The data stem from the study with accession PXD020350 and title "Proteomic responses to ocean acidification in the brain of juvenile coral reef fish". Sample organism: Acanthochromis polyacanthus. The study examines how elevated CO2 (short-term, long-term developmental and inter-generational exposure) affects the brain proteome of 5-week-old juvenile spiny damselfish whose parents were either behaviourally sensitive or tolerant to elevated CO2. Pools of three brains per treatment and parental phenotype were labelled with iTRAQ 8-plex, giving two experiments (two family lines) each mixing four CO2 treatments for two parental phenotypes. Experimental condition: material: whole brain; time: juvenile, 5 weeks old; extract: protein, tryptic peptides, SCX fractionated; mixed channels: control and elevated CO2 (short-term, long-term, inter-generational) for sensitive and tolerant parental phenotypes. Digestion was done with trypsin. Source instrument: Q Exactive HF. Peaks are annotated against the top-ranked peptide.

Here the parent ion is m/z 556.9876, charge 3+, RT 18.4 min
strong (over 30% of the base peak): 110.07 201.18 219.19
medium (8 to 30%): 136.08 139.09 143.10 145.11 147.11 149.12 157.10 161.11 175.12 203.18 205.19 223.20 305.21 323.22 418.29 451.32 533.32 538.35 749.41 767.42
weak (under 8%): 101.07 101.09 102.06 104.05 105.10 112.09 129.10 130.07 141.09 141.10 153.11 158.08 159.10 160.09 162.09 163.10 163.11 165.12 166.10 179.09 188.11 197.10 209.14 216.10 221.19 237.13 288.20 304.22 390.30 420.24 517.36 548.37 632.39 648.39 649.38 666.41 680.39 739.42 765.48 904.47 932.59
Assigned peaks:
451.32  y1 +K(itraq8)
538.35  y2 +S
666.41  y3 +Q
765.48  y4 +V
418.29  b1 +(itraq8)-L
533.32  b2 +D
680.39  b3 +F
767.42  b4 +S
904.47  b5 +H
648.39  y3-H2O
649.38  y3-NH3
749.41  b4-H2O
390.30  a1
739.42  a4
101.07  imm(Q)
110.07  imm(H)
305.21  whole tag
Peptide call: (itraq8)-LDFSHVQSK(itraq8)
Estimated probability: 99%
Alternatives: -
Modifications: an iTRAQ 8-plex tag on the N-terminus and an iTRAQ 8-plex tag on K9
Molecular formula: C61[13C]14H121N19[15N]2O21
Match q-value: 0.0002
Taxon: Acanthochromis polyacanthus
Neutral mass: 1667.941 Da